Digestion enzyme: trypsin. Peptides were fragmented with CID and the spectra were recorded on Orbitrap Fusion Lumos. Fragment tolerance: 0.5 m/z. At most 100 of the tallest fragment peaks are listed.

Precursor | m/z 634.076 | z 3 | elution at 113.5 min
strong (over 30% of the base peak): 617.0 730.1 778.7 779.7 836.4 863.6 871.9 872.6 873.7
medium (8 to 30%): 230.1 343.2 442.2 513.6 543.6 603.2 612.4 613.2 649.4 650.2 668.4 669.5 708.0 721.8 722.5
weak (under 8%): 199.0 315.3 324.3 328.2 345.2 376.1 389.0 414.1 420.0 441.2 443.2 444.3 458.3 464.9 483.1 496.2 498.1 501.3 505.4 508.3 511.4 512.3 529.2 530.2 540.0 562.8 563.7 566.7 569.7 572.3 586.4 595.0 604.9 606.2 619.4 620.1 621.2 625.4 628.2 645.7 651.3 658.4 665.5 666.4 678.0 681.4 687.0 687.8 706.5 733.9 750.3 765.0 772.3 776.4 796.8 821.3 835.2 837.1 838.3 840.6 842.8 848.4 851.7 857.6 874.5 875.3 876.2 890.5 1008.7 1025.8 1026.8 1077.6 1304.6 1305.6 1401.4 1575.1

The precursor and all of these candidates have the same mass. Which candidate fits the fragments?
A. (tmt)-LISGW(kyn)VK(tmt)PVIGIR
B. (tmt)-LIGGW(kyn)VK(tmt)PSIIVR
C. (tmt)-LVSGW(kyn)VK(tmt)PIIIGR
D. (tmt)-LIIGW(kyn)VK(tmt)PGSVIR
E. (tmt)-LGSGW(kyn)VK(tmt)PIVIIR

C - (tmt)-LVSGW(kyn)VK(tmt)PIIIGR.

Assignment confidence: highly likely
What each peak is: 345.2 = y3, 458.3 = y4, 230.1 = y4(2+), 668.4 = y6, 513.6 = y7(2+), 562.8 = y8(2+), 730.1 = y11(2+), 343.2 = b1, 442.2 = b2, 529.2 = b3, 586.4 = b4, 617.0 = b7(2+), 665.5 = b8(2+), 778.7 = b10(2+), 835.2 = b11(2+), 863.6 = b12(2+), 328.2 = y3-17, 315.3 = a1, 721.8 = b9(2+) or y11-17(2+), 628.2 = precursor-18(3+), 443.2 = b2 isotope, 530.2 = b3 isotope, 669.5 = y6 isotope